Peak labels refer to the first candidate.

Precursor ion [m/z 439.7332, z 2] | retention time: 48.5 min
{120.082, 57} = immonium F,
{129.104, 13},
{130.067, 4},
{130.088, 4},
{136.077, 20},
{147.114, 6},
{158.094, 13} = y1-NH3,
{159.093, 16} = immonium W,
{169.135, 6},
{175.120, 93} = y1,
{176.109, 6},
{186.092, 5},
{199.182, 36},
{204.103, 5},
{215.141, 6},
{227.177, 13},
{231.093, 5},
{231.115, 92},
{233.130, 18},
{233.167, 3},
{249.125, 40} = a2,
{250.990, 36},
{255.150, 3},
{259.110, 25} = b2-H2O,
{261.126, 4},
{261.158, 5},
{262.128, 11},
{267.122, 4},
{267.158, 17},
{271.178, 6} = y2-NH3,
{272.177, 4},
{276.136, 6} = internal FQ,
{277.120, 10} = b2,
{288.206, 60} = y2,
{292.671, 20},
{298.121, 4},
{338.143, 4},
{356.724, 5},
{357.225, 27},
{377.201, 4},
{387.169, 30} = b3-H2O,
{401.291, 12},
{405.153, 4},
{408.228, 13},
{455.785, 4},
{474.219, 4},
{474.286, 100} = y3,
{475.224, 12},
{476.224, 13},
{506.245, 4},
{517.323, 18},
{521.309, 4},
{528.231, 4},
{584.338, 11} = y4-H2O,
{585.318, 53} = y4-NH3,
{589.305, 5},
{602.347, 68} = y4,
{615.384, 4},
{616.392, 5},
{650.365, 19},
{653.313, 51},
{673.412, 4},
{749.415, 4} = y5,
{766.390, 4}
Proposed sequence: EFQWLR, near certain, 99%
Molecular formula: C42H59N11O10; Monoisotopic mass: 877.4446 Da; Cleavages seen: 5 of 5; Measured neutral mass: 877.452 Da; Order taken from the database: none

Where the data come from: The sample was obtained from Homo sapiens. The protein sample was treated with trypsin for digestion. Acquired with HCD fragmentation.